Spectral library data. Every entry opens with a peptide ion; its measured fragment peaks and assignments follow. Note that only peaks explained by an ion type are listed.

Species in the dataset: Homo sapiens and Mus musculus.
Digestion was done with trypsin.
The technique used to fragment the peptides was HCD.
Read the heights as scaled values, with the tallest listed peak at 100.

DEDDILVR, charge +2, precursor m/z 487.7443
102.055	32	immonium E
175.119	100	y1
217.081	86	a2
245.076	34	b2
274.187	21	y2
387.272	42	y3
500.354	37	y4
615.389	33	y5
730.414	86	y6
Estimated confidence: 0.99

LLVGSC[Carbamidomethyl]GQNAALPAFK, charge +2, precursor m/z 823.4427
101.072	4	immonium Q
120.081	9	immonium F
129.102	8	y1-H2O
130.086	4	y1-NH3
133.043	5	immonium C(cam)
147.113	13	y1
169.097	10	PA internal
185.165	6	LV-CO internal
199.181	48	a2
213.159	8	LV internal
227.176	72	b2
294.182	20	y2
305.090	4	GSC[Carbamidomethyl] internal
316.163	5	PAF internal
326.244	7	b3
365.218	8	y3
462.271	100	y4
575.354	13	y5
646.389	9	y6
717.431	7	y7
831.471	8	y8
1016.556	11	y10
1176.577	10	y11
1263.605	8	y12
1320.638	16	y13
1419.693	5	y14
Estimated confidence: 0.99

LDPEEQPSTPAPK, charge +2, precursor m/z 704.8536
129.102	23	y1-H2O
130.087	8	y1-NH3
147.113	22	y1
199.108	31	TP internal
201.123	32	a2
226.154	9	y2-H2O
227.103	63	PE internal
229.119	13	b2
244.166	46	y2
356.147	38	PEE internal
412.255	34	y4
484.203	33	PEEQ internal
590.796	58	y11++
697.389	100	y7
808.419	12	y8-NH3
825.447	12	y8
954.495	28	y9
1083.532	10	y10
1180.586	16	y11
Estimated confidence: 0.99